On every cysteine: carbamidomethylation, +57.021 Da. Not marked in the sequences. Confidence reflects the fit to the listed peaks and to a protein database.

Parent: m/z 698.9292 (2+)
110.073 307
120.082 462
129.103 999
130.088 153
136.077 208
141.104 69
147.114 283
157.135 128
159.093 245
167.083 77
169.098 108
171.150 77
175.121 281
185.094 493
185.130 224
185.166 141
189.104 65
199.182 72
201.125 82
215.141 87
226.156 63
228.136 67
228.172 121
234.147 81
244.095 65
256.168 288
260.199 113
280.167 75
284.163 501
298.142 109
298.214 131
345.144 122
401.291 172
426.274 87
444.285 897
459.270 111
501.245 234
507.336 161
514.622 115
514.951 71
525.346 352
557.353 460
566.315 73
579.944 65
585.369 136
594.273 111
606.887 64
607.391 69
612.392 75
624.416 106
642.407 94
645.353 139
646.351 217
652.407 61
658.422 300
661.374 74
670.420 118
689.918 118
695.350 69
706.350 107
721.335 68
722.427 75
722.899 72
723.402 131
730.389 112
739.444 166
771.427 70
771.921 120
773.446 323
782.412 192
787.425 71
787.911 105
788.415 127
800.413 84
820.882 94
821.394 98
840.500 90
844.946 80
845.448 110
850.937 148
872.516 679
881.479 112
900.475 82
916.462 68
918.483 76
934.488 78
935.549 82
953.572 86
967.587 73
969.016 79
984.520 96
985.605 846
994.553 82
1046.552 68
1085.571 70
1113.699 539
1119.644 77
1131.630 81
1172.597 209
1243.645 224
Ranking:
1. [+42.0106]-LQKLVDTLPSIK	very strong
Calculated monoisotopic mass: 1395.8337 Da
Mass error: +7.2 ppm
Share of listed intensity explained: 46%
Organism: Homo sapiens
Observed mass: 1395.844 Da
Stretches of unproven order: L1-Q2, P9-S10
Ion assignments: [(129.10, "y1-H2O"), (444.29, "y4"), (985.61, "y9"), (872.52, "y8"), (1113.70, "y10"), (284.16, "b2"), (557.35, "y10 2+"), (525.35, "b4"), (773.45, "y7"), (658.42, "y6"), (256.17, "a2"), (147.11, "y1"), (739.44, "b6"), (507.34, "b4-H2O"), (130.09, "y1-NH3"), (689.92, "parent-H2O 2+"), (260.20, "y2"), (624.42, "b5"), (840.50, "b7"), (426.27, "y4-H2O"), (953.57, "b8"), (1119.64, "b10-H2O"), (967.59, "y9-H2O"), (607.39, "b5-NH3")]

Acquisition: Organism of origin: Homo sapiens. Fragmentation mode: HCD.